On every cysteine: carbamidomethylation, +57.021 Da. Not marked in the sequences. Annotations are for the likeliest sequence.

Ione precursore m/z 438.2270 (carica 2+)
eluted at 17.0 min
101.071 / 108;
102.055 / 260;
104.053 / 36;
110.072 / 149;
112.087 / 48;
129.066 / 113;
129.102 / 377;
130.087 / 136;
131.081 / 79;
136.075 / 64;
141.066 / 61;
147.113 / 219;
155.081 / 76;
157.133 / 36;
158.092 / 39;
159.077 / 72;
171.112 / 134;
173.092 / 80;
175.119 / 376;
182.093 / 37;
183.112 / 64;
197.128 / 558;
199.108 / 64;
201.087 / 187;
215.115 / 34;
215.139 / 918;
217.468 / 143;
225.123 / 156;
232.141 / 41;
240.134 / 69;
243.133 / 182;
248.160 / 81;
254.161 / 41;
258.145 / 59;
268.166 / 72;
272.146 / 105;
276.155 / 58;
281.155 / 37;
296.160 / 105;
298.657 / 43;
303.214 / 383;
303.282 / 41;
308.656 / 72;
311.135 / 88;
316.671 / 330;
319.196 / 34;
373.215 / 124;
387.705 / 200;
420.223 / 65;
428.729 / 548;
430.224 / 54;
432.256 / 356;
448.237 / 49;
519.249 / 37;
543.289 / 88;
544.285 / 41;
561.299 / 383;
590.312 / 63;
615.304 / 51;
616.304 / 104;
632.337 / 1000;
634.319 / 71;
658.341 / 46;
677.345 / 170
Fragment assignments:
y1 +K 147.113
y2 +E 276.155
y5 +SVQ 590.312
y6 +S 677.345
y7(2+) +P 387.705
b2 +TP 199.108
y1-18 129.102
y1-17 130.087
a2 171.112
a3 258.145
immonium Q 101.071
immonium E 102.055
Proposed peptide: TPSSVQEK, high
Molecular formula: C36H62N10O15
Intensity explained: 19%
Backbone bonds with an ion: 5 of 7
From protein: Protein bassoon (BSN, Q9UPA5)
Measured neutral mass: 874.439 Da

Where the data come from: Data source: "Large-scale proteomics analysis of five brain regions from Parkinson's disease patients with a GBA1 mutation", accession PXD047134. Sample organism: Homo sapiens. The sample: material: brain tissue; clinical group: control. Peptides were generated by digestion with trypsin. Peptides were fragmented with HCD and the spectra were recorded on Q Exactive HF.